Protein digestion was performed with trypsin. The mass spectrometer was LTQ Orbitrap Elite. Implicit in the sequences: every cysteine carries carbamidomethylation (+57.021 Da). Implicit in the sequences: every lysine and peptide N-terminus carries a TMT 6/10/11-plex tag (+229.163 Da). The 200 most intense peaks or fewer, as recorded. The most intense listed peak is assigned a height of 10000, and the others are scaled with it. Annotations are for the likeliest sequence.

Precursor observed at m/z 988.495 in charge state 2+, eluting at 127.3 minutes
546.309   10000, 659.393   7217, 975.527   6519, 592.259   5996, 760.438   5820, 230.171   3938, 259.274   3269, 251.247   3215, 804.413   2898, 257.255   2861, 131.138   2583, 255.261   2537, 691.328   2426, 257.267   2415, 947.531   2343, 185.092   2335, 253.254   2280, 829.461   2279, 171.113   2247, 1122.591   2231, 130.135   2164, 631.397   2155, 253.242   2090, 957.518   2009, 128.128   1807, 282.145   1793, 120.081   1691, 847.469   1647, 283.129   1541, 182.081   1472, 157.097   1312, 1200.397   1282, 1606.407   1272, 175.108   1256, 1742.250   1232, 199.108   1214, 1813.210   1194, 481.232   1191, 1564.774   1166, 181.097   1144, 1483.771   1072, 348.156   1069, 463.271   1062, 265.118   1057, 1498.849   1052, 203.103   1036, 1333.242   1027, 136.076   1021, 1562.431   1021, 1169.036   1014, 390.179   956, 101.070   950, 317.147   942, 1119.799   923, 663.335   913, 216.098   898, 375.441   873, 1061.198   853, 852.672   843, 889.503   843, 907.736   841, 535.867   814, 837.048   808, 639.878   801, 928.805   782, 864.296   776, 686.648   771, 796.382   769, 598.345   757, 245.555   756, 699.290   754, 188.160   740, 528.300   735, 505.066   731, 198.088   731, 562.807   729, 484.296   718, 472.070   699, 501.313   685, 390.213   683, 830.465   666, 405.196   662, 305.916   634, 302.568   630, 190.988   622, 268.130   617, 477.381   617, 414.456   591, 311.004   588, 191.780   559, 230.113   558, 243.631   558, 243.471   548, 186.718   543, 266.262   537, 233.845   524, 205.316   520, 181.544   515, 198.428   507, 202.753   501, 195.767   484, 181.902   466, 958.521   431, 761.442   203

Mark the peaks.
{"182.081": "y1", "283.129": "y2", "481.232": "y4", "546.309": "b4", "659.393": "b5", "760.438": "b6", "847.469": "b7", "975.527": "b8", "1122.591": "b9", "265.118": "y2-H2O", "528.300": "b4-H2O", "829.461": "b7-H2O", "957.518": "b8-H2O", "631.397": "a5", "947.531": "a8", "230.113": "int(GAT)", "317.147": "int(TSQ)", "101.070": "imm(Q)", "120.081": "imm(F)", "136.076": "imm(Y)", "230.171": "cleaved tag", "128.128": "reporter", "130.135": "reporter", "131.138": "reporter", "761.442": "b6 iso1", "830.465": "b7-H2O iso1", "958.521": "b8-H2O iso1"}

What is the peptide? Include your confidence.
SGATITSQFQSASPTTY 99%

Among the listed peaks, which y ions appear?
y1, y2 and y4.

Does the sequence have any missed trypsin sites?
Count: 0.

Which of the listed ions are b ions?
b4, b5, b6, b7, b8 and b9.

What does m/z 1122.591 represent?
m/z 1122.591, ion b9, the first 9 residues (SGATITSQF), charge 1+.